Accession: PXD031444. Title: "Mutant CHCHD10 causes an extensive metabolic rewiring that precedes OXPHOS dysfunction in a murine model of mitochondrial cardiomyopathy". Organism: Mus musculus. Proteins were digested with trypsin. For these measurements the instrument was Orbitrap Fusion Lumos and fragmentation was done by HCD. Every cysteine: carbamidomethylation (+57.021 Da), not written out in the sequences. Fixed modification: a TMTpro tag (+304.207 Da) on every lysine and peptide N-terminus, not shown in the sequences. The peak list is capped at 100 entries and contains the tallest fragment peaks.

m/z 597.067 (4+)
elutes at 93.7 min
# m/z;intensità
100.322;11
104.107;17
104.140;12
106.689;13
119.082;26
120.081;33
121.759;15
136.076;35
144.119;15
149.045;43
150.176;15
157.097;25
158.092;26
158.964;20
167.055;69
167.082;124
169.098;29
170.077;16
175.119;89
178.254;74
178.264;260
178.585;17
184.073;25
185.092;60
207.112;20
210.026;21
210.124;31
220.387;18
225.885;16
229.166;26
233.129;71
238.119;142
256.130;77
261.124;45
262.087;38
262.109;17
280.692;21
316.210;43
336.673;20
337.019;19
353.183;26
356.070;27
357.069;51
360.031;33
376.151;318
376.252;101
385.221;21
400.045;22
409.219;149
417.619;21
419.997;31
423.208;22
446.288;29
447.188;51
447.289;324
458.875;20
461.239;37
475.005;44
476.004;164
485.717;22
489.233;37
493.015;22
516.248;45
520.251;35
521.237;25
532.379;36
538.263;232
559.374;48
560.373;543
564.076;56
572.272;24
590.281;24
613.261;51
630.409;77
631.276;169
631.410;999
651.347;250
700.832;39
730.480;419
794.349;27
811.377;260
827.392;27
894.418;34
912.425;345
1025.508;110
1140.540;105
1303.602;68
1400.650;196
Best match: AAIAVPSAPYDITCLESFR
Probability: 0.99
Modified residues: only the fixed ones; Elemental formula: C101[13C]7H170N24[15N]2O32S; Monoisotopic mass: 2384.2371 Da; Intensity explained: 76%; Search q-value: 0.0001; Precursor neutral mass: 2384.239 Da
What each peak is:
| m/z | ion |
|---|---|
| 175.119 | y1 |
| 409.219 | y3 |
| 538.263 | y4 |
| 651.347 | y5 |
| 811.377 | y6 |
| 912.425 | y7 |
| 1025.508 | y8 |
| 1140.540 | y9 |
| 1303.602 | y10 |
| 1400.650 | y11 |
| 700.832 | y11++ |
| 376.252 | b1 |
| 447.289 | b2 |
| 560.373 | b3 |
| 631.410 | b4 |
| 730.480 | b5 |
| 158.092 | y1-NH3 |
| 520.251 | y4-H2O |
| 521.237 | y4-NH3 |
| 261.124 | y4-NH3++ |
| 794.349 | y6-NH3 |
| 894.418 | y7-H2O |
| 532.379 | a3 |
| 157.097 | int(PS-CO) |
| 167.082 | int(PS-H2O) |
| 169.098 | int(AP) |
| 185.092 | int(PS) |
| 238.119 | int(PSA-H2O) |
| 256.130 | int(PSA) |
| 262.087 | int(TC) |
| 353.183 | int(PSAP) |
| 376.151 | int(PYD) |
| 447.188 | int(APYD) |
| 489.233 | int(PYDI) |
| 516.248 | int(PSAPY) |
| 590.281 | int(PYDIT) |
| 631.276 | int(PSAPYD) |
| 120.081 | immonium F |
| 136.076 | immonium Y |